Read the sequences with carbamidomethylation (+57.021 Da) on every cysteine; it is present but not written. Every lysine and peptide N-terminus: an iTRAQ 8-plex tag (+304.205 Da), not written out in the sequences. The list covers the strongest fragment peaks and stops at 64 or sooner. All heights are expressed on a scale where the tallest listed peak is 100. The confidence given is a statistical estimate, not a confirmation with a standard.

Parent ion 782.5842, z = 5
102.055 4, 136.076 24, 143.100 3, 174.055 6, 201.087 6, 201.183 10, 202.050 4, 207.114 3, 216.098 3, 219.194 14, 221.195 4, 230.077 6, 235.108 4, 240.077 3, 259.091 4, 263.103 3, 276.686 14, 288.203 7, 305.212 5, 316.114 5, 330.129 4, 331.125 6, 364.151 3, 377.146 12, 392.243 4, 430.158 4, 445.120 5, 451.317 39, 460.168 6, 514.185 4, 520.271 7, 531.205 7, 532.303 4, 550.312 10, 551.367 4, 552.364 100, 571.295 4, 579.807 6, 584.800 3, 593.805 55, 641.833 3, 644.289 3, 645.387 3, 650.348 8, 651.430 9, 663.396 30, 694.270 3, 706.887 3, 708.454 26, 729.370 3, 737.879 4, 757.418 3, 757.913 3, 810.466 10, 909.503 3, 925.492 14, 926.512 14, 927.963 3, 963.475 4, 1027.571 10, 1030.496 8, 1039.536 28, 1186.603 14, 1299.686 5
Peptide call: SGTIFDNFLITNDEAYAEEFGNETW(diox)GVTK
Posterior probability: 0.90
Alternative assignments: none
PTMs: dioxidation on W25
Elemental formula: C161[13C]14H258N40[15N]2O59
Calculated mass: 3907.8890 Da
Matched intensity: 68%
Backbone bonds with an ion: 14 of 28
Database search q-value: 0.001
From protein: Calreticulin (Calr, P18418)
Protein positions: 323-351
Observed mass: 3907.885 Da
Order not fixed by the main ion series: G2-T3, I10-E19, F20-E23, T24-W25
Fragment assignments:
| m/z | ion |
|---|---|
| 451.317 | y1 +K |
| 552.364 | y2 +T |
| 276.686 | y2++ |
| 651.430 | y3 +V |
| 708.454 | y4 +G |
| 1027.571 | y6 +TW(diox) |
| 737.879 | y10++ |
| 392.243 | b1 +S |
| 550.312 | b3 +GT |
| 663.396 | b4 +I |
| 810.466 | b5 +F |
| 925.492 | b6 +D |
| 1039.536 | b7 +N |
| 1186.603 | b8 +F |
| 1299.686 | b9 +L |
| 909.503 | y5-NH3 |
| 729.370 | y10-NH3++ |
| 532.303 | b3-H2O |
| 645.387 | b4-H2O |
| 201.087 | int. EA |
| 207.114 | int. AY-CO |
| 216.098 | int. TN |
| 230.077 | int. DN |
| 235.108 | int. AY |
| 259.091 | int. EE |
| 263.103 | int. FD |
| 316.114 | int. DEA |
| 330.129 | int. AEE |
| 331.125 | int. TND |
| 364.151 | int. EAY |
| 377.146 | int. FDN |
| 430.158 | int. NDEA |
| 460.168 | int. TNDE |
| 102.055 | imm(E) |
| 136.076 | imm(Y) |
| 305.212 | tag ion |

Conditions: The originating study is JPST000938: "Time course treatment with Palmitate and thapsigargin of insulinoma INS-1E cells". Organism of origin: Rattus rattus. Proteins were digested with trypsin. Fragmentation was carried out by HCD, with LTQ Orbitrap Velos as the instrument.